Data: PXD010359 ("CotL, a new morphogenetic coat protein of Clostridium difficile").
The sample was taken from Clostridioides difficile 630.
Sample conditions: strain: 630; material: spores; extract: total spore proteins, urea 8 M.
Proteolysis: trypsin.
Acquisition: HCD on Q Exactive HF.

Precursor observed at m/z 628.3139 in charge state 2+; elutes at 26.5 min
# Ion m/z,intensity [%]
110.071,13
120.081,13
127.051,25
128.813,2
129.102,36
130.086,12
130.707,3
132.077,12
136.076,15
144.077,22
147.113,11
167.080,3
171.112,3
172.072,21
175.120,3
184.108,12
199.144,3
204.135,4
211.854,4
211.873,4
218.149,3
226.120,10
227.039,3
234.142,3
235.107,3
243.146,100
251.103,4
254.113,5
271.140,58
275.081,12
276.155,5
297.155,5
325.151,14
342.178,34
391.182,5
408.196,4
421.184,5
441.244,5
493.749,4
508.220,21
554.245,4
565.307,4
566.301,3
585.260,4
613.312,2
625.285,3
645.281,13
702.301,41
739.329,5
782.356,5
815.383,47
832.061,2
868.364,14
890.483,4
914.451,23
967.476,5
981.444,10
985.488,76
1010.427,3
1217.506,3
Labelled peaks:
- a2, 243.146
- y10, 985.488
- b2, 271.140
- y8, 815.383
- y7, 702.301
- y1-H2O, 129.102
- b3, 342.178
- y9, 914.451
- a1, 144.077
- y5, 508.220
- b1, 172.072
- b3-NH3, 325.151
- immonium H, 110.071
- y6, 645.281
- internal-GC(cam)G, 275.081
- y1-NH3, 130.086
- y1, 147.113
- b2-NH3, 254.113
- y4, 421.184
- b4, 441.244
- y10-H2O, 967.476
- y2, 204.135
- y8^2, 408.196
- internal-VA, 171.112
Proposed peptides:
#1 (cam)-NVAVLGHSGC(cam)GK	75%
Measured neutral mass: 1254.613 Da